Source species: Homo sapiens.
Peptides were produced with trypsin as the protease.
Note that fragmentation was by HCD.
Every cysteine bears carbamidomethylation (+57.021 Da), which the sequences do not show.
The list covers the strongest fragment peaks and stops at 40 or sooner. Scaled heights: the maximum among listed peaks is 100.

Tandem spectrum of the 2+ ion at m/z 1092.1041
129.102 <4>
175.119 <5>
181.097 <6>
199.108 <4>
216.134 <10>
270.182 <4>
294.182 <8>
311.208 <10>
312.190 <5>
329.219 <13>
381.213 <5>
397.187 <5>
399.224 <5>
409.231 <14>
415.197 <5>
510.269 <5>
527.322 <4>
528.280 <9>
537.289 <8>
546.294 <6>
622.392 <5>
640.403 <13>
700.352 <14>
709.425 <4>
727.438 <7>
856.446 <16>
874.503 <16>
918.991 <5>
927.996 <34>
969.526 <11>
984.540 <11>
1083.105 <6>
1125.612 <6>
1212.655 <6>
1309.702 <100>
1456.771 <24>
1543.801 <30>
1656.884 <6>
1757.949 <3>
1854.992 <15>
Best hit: SKLPTLSFPSGVIGVYGAPHR
How sure: very strong
Molecular formula: C101H159N27O27; Calculated mass: 2182.1899 Da; Error: +1.7 ppm; Backbone bonds with an ion: 15 of 20; Organism: Homo sapiens
Ions assigned:
- y1, 175.12
- y3, 409.23
- y5, 537.29
- y6, 700.35
- y8, 856.45
- y9, 969.53
- y11, 1125.61
- y12, 1212.66
- y13, 1309.70
- y14, 1456.77
- y15, 1543.80
- y16, 1656.88
- y17, 1757.95
- y18, 1854.99
- y18++, 928.00
- y19++, 984.54
- b2, 216.13
- b3, 329.22
- b5, 527.32
- b6, 640.40
- b7, 727.44
- b8, 874.50
- y18-H2O++, 918.99
- b2-NH3, 199.11
- b3-H2O, 311.21
- b3-NH3, 312.19
- b6-H2O, 622.39
- b7-H2O, 709.43
- precursor-H2O++, 1083.11
- internal GVI, 270.18
- internal PTLS, 399.22
- internal PTLSF, 546.29